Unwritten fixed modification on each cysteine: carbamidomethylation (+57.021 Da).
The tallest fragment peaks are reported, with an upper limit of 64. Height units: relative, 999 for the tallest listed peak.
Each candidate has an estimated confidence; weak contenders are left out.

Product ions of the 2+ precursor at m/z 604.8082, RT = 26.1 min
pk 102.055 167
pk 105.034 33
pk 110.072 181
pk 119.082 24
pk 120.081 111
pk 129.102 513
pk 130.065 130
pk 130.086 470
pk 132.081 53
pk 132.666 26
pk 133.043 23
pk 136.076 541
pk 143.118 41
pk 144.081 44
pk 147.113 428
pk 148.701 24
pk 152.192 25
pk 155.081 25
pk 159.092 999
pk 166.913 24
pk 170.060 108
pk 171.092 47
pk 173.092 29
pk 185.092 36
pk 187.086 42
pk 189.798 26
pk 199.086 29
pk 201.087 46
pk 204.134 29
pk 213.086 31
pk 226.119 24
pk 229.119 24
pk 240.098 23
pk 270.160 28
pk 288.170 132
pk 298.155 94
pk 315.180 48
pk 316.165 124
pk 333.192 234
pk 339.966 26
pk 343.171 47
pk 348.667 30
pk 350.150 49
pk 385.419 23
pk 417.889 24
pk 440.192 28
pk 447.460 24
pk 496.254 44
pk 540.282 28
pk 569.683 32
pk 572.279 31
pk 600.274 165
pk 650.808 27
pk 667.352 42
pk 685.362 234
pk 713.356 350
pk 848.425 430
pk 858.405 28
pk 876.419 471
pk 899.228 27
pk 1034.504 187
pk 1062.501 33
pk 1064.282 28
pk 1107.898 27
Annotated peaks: [(102.06, "a1"), (129.10, "y1-H2O"), (130.09, "y1-NH3"), (136.08, "immonium Y"), (147.11, "y1"), (159.09, "immonium W"), (315.18, "a3"), (316.17, "y2-NH3"), (333.19, "y2"), (343.17, "b3"), (348.67, "b6-NH3²⁺"), (350.15, "int. YW"), (496.25, "y3"), (540.28, "y8²⁺"), (572.28, "a5"), (600.27, "b5"), (685.36, "a6"), (713.36, "b6"), (848.43, "y6-H2O"), (858.41, "b7-H2O"), (876.42, "b7"), (1034.50, "a8"), (1062.50, "b8")]
Proposed peptides:
  EGREQLYWK, 99%
Formula: C55H81N15O16
Error: +2.7 ppm
Explained intensity: 76%
Bond coverage: 6 of 8
From protein: Glycoprotein-N-acetylgalactosamine 3-beta-galactosyltransferase 1 (C1galt1, Q9JJ06)
Precursor neutral mass: 1207.602 Da
Residues whose order the peaks leave open: G2-R3, E4-Q5

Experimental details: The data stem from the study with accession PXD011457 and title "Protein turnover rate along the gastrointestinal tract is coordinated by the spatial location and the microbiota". The sample derives from Mus musculus. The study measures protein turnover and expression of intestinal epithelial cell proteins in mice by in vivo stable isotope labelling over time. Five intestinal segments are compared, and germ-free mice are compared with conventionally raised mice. Sample details: fraction: SAX fraction pH 3. Digestion enzyme: trypsin. The fragments were produced by HCD.